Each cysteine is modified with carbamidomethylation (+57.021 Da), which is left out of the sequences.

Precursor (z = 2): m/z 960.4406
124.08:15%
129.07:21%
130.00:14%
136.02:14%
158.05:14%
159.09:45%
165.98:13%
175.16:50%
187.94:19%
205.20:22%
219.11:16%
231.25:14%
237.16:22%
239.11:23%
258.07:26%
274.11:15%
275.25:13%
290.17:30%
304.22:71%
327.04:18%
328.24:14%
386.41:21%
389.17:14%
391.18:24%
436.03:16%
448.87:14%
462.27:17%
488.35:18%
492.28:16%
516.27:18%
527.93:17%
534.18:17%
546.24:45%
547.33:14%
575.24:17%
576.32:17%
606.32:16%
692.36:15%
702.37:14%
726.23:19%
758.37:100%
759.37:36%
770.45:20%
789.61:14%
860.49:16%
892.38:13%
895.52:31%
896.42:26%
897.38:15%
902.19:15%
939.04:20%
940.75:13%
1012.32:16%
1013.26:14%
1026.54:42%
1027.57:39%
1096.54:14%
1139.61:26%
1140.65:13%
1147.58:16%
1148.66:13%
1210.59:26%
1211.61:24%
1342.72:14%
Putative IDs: {"YGEGTAMAIMHPDNSVAR": 0.90}
Modifications: none | Molecular formula: C80H126N24O27S2 | Theoretical neutral mass: 1918.8666 Da | Precursor mass error: +0.0 ppm | Explained intensity: 31% | Bond coverage: 7 of 17 | Neutral mass: 1918.867 Da | Order not shown by the fragments: Y1-M7, P12-D13, N14-A17
Annotated peaks:
124.08:15% [n/a]
129.07:21% [n/a]
130.00:14% [n/a]
136.02:14% [n/a]
158.05:14% [n/a]
159.09:45% [n/a]
165.98:13% [n/a]
175.16:50% [y1]
187.94:19% [n/a]
205.20:22% [n/a]
219.11:16% [n/a]
231.25:14% [n/a]
237.16:22% [n/a]
239.11:23% [n/a]
258.07:26% [n/a]
274.11:15% [n/a]
275.25:13% [n/a]
290.17:30% [n/a]
304.22:71% [n/a]
327.04:18% [n/a]
328.24:14% [n/a]
386.41:21% [n/a]
389.17:14% [b4-H2O]
391.18:24% [n/a]
436.03:16% [n/a]
448.87:14% [n/a]
462.27:17% [n/a]
488.35:18% [n/a]
492.28:16% [n/a]
516.27:18% [n/a]
527.93:17% [n/a]
534.18:17% [n/a]
546.24:45% [y5]
547.33:14% [y5 iso1]
575.24:17% [n/a]
576.32:17% [n/a]
606.32:16% [n/a]
692.36:15% [b7-H2O]
702.37:14% [n/a]
726.23:19% [n/a]
758.37:100% [y7]
759.37:36% [y7 iso1]
770.45:20% [n/a]
789.61:14% [n/a]
860.49:16% [n/a]
892.38:13% [n/a]
895.52:31% [y8]
896.42:26% [n/a]
897.38:15% [n/a]
902.19:15% [n/a]
939.04:20% [n/a]
940.75:13% [n/a]
1012.32:16% [n/a]
1013.26:14% [n/a]
1026.54:42% [y9]
1027.57:39% [n/a]
1096.54:14% [n/a]
1139.61:26% [y10]
1140.65:13% [y10 iso1]
1147.58:16% [n/a]
1148.66:13% [n/a]
1210.59:26% [y11]
1211.61:24% [y11 iso1]
1342.72:14% [n/a]

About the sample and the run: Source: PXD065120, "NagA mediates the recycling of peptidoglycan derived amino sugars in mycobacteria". Organism: Mycolicibacterium smegmatis. The sample: material: whole cells; medium: Middlebrook 7H9; time: mid-exponential phase (OD600 0.8); genotype: wild type. Digestion enzyme: trypsin. Spectrometer: Orbitrap Fusion. Fragment masses are of low resolution, good to about 0.5 m/z.